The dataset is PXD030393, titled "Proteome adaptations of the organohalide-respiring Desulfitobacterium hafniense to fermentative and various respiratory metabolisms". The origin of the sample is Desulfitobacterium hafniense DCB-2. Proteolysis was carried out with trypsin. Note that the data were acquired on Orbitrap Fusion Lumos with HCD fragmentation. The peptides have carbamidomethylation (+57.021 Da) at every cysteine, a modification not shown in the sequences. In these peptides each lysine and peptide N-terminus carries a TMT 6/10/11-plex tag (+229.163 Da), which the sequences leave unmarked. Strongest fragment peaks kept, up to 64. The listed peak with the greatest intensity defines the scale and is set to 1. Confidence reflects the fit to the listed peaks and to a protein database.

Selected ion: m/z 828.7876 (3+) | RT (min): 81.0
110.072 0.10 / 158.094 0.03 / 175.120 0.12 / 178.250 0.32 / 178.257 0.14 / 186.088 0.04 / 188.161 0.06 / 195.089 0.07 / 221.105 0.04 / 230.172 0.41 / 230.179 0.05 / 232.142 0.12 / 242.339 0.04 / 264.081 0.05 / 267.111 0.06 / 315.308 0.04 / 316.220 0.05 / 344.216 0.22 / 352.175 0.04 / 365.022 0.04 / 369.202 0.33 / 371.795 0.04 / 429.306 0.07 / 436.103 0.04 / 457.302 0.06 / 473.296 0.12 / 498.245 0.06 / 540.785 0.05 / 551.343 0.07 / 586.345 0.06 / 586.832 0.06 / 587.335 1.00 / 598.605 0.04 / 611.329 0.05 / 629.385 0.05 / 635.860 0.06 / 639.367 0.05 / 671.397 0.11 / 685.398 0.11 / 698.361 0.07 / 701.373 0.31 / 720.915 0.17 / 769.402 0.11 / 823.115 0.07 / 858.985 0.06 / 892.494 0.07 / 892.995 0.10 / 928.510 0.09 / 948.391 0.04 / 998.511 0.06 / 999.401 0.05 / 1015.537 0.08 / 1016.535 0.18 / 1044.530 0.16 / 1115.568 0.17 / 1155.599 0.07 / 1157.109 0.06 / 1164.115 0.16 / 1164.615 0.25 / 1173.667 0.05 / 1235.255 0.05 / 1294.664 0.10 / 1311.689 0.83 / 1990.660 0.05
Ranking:
- NLEDKDPVAFQASLEHGR (confidence 99%)
Elemental formula: C103[13C]8H176N28[15N]2O34
Share of listed intensity explained: 69%
Bonds covered: 15 of 17
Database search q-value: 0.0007
Organism: Desulfitobacterium hafniense
Order taken from the database: K5-D6, F10-Q11
Fragment assignments:
immonium H: 110.072
y1-NH3: 158.094
y1: 175.120
int HG: 195.089
intact tag: 230.172
y2: 232.142
int EH: 267.111
a1: 316.220
b1: 344.216
y3-NH3: 352.175
y3: 369.202
a2: 429.306
b2: 457.302
int DK: 473.296
y4: 498.245
b3: 586.345
b6^2: 587.335
y5: 611.329
b7^2: 635.860
b8^2: 685.398
y6: 698.361
b4: 701.373
b9^2: 720.915
y7: 769.402
precursor-NH3^3: 823.115
y14^2: 892.494
y14^2 iso1: 892.995
b13-H2O^2: 928.510
y9: 1044.530
y10: 1115.568
b6: 1173.667
y12-NH3: 1294.664
y12: 1311.689